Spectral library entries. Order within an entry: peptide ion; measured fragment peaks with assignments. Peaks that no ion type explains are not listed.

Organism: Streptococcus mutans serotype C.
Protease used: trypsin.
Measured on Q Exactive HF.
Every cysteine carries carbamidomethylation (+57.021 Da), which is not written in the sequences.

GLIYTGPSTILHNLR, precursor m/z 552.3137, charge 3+
127.087	12	internal-GP-CO
136.075	74	imm. Y
143.118	73	a2
155.081	11	internal-GP
157.097	6	internal-PS-CO
167.081	3	internal-PS-H2O
171.112	35	b2
175.119	18	y1
185.092	6	internal-PS
215.138	5	internal-TI
224.102	6	internal-GPS-H2O
237.123	21	internal-YT-CO
242.113	7	internal-GPS
247.107	8	internal-YT-H2O
249.159	30	internal-IY-CO
265.116	9	internal-YT
268.128	6	internal-PST-H2O
277.153	11	internal-IY
284.196	24	b3
286.140	5	internal-PST
288.202	7	y2
326.697	3	y5 2+
343.161	5	internal-TGPS
402.246	27	y3
424.758	6	y7-H2O 2+
433.762	7	y7 2+
525.804	34	y9 2+
539.303	75	y4
545.311	6	y10-H2O 2+
554.315	49	y10 2+
595.833	6	y11-H2O 2+
604.838	33	y11 2+
635.360	6	y5-NH3
652.387	100	y5
677.363	9	y12-H2O 2+
686.370	11	y12 2+
765.471	55	y6
866.518	43	y7
953.551	44	y8
1050.608	27	y9
1107.623	43	y10
1208.675	16	y11
Confidence: 99%